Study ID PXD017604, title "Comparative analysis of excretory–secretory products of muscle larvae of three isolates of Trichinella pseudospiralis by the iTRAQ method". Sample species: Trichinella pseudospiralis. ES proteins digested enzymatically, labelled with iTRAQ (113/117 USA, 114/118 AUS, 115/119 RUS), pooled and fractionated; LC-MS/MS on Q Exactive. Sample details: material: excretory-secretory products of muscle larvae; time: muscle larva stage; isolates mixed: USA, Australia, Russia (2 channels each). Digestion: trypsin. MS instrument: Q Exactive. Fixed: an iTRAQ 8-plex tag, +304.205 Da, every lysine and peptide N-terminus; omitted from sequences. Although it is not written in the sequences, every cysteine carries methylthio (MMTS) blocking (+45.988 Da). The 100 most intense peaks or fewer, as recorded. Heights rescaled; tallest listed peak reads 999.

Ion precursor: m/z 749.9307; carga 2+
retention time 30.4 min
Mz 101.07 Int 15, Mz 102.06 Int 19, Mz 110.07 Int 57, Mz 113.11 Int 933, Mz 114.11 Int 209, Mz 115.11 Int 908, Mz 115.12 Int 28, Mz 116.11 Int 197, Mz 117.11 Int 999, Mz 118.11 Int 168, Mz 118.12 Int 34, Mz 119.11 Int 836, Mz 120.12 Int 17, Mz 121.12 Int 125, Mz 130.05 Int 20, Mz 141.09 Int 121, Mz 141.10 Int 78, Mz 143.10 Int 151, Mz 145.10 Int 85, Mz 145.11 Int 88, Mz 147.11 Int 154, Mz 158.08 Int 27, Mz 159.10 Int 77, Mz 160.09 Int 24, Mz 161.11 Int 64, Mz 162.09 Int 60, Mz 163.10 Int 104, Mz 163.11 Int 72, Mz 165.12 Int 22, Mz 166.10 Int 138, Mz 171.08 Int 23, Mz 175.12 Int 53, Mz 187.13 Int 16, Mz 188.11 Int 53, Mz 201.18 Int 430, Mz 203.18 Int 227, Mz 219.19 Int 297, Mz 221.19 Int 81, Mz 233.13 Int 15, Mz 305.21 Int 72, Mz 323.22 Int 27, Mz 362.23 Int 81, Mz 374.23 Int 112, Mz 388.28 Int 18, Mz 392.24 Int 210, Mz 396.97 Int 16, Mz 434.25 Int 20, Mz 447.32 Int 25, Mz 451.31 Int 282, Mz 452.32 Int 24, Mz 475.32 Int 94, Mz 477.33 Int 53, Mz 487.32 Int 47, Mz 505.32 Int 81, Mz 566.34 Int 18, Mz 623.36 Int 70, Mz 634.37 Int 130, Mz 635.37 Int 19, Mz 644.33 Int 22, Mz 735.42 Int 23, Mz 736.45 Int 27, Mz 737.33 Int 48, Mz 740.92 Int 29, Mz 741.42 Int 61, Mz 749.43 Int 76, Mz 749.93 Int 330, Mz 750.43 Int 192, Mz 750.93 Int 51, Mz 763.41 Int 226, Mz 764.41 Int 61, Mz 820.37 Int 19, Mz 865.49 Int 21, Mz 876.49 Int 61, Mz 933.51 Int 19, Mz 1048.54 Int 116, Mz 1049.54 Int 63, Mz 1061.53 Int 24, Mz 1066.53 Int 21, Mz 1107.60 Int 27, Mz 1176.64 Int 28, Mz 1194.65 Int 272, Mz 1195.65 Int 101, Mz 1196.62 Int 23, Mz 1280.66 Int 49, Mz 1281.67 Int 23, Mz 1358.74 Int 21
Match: SLEEIGDK (confidence 99%)
Mods: only the fixed ones; Elemental formula: C51[13C]14H111N15[15N]2O22; Calculated mass: 1497.8500 Da; Mass error: -2.1 ppm; Matched intensity: 65%; Bond coverage: 7 of 7; Order taken from the database: none
Labelled peaks: 451.31 y1, 566.34 y2, 623.36 y3, 736.45 y4, 865.49 y5, 1107.60 y7, 392.24 b1, 505.32 b2, 634.37 b3, 763.41 b4, 876.49 b5, 933.51 b6, 1048.54 b7, 487.32 b2-H2O, 477.33 a2, 740.92 precursor-H2O++, 741.42 precursor-NH3++, 749.93 precursor++, 102.06 imm. E, 305.21 whole tag, 113.11 reporter, 114.11 reporter, 115.11 reporter, 115.12 reporter, 116.11 reporter, 117.11 reporter, 118.11 reporter, 118.12 reporter, 119.11 reporter, 120.12 reporter, 121.12 reporter, 452.32 y1 isotope, 635.37 b3 isotope, 750.43 precursor++ isotope, 750.93 precursor++ 2nd isotope, 764.41 b4 isotope, 1049.54 b7 isotope